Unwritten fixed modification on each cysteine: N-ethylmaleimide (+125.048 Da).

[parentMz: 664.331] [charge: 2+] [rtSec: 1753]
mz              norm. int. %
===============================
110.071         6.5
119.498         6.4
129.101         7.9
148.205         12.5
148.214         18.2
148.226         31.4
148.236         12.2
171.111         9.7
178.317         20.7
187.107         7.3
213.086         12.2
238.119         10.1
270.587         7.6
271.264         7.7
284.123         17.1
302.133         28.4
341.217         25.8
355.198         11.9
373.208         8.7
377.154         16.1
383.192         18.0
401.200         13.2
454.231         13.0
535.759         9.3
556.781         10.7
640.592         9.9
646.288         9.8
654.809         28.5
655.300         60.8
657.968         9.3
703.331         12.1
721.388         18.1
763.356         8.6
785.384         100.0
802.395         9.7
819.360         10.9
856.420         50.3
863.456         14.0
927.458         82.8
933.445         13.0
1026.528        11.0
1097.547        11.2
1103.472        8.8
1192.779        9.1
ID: ETAVAAPEM(+15.99)APPK
Estimated confidence: secure
Formula: C57H94N14O20S
Calculated mass: 1326.6490 Da
Explained intensity: 52%
Measured neutral mass: 1326.647 Da
Residues whose order the peaks leave open: E1-A3, P7-A10, P11-K13
Ions assigned:
mz,ion
129.10,y1-H2O
171.11,internal AV
213.09,b2-H2O
284.12,b3-H2O
302.13,b3
341.22,y3
373.21,a4
383.19,b4-H2O
401.20,b4
454.23,b5-H2O
721.39,y7-CH4SO
785.38,y7
856.42,y8
863.46,y9-CH4SO
927.46,y9
1026.53,y10

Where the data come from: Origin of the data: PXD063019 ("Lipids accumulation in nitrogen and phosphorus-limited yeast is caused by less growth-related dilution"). Organisms in this study: Yarrowia lipolytica and Rhodotorula toruloides. Recorded for this sample: strain: IFO0880; material: cells; method: label-free data-dependent acquisition, Orbitrap Fusion Lumos. Protein digestion was performed with trypsin. Precursor fragmentation: HCD.